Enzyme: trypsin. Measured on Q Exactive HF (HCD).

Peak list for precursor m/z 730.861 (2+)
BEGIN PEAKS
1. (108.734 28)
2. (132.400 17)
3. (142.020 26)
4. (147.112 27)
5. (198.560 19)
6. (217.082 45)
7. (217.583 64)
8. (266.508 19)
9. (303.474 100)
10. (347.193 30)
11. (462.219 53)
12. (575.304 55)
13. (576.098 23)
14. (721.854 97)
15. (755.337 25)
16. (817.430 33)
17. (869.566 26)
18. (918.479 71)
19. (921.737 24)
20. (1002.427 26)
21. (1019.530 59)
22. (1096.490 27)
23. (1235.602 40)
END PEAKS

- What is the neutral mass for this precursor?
  The value is 1459.707 Da, the product of (m/z − 1.00728) and 2.

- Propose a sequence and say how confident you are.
  1. QPSETTEILDAEK (99%)

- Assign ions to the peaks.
  147.112 (y1) | 347.193 (y3) | 462.219 (y4) | 575.304 (y5) | 817.430 (y7) | 918.479 (y8) | 1019.530 (y9) | 1235.602 (y11) | 721.854 (parent-H2O²⁺) | 217.082 (int SE)

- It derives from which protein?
  tRNA-dihydrouridine(47) synthase [NAD(P)(+)] (Dus3, Q8MRT5), residues 211 to 223.

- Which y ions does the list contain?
  y1, y3, y4, y5, y7, y8, y9 and y11.